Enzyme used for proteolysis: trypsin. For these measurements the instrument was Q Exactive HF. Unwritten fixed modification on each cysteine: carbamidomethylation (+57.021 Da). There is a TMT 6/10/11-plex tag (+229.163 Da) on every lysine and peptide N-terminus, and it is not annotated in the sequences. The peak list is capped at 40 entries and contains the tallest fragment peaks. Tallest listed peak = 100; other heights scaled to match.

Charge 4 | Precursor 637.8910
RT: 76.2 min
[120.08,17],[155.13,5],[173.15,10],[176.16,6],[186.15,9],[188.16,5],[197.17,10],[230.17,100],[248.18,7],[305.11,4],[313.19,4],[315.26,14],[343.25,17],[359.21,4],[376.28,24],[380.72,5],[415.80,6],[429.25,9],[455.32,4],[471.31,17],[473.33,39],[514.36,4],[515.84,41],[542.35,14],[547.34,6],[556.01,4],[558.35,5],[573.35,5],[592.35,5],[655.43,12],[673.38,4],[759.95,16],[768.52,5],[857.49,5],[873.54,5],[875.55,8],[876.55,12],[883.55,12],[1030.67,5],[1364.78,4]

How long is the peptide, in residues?
14 residues long.

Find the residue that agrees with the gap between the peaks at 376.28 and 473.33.
Observed 97.05, residue mass 97.05, matched to proline (P).

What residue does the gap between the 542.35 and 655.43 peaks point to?
It works out to 113.08, which fits leucine or isoleucine (L/I) (residue mass 113.08).

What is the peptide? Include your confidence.
IQALLDKYN(+0.98)AEKPK
Probability: 99%

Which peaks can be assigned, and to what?
230.17 [intact tag]; 313.19 [int(QAL)]; 315.26 [a1]; 343.25 [b1]; 376.28 [y1]; 415.80 [y3^2]; 455.32 [y2-H2O]; 471.31 [b2]; 473.33 [y2]; 514.36 [a3]; 515.84 [y5^2]; 542.35 [b3]; 556.01 [y8^3]; 558.35 [int(AEK)]; 573.35 [y6^2]; 655.43 [b4]; 759.95 [b9^2]; 768.52 [b5]; 883.55 [b6]; 1030.67 [y5]